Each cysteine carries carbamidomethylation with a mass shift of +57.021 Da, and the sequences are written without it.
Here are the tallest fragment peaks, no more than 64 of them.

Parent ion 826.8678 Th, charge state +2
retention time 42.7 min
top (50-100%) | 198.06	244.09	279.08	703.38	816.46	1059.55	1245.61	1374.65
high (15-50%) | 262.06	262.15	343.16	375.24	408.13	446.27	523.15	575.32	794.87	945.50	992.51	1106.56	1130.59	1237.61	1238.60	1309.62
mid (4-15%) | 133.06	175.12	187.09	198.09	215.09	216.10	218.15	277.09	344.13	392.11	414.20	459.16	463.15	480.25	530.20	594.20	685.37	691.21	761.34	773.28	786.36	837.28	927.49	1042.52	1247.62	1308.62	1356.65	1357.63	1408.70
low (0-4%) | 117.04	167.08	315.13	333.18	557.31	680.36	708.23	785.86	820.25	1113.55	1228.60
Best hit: MM[+15.9949]EDANEIQEALSR
Reliability: 0.95
Mods: oxidation on M2
Mass error: +1.7 ppm
Precursor neutral mass: 1651.721 Da
Annotated peaks:
  175.12 y1
  262.15 y2
  375.24 y3
  446.27 y4
  575.32 y5
  703.38 y6
  816.46 y7
  945.50 y8
  1059.55 y9
  1130.59 y10
  1245.61 y11
  1374.65 y12
  761.34 y13²⁺
  279.08 b2
  408.13 b3
  523.15 b4
  594.20 b5
  708.23 b6
  837.28 b7
  557.31 y5-H2O
  685.37 y6-H2O
  927.49 y8-H2O
  1042.52 y9-NH3
  1113.55 y10-NH3
  1356.65 y12-H2O
  1357.63 y12-NH3
  215.09 b2-CH4SO
  344.13 b3-CH4SO
  459.16 b4-CH4SO
  691.21 b6-NH3
  773.28 b7-CH4SO
  820.25 b7-NH3
  794.87 precursor-CH4SO²⁺
  216.10 internal-NE-CO
  244.09 internal-NE
  277.09 internal-M[+15.9949]E
  315.13 internal-ANE
  392.11 internal-M[+15.9949]ED
  463.15 internal-M[+15.9949]EDA

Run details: The sample was prepared from Homo sapiens. Fragmentation mode: HCD.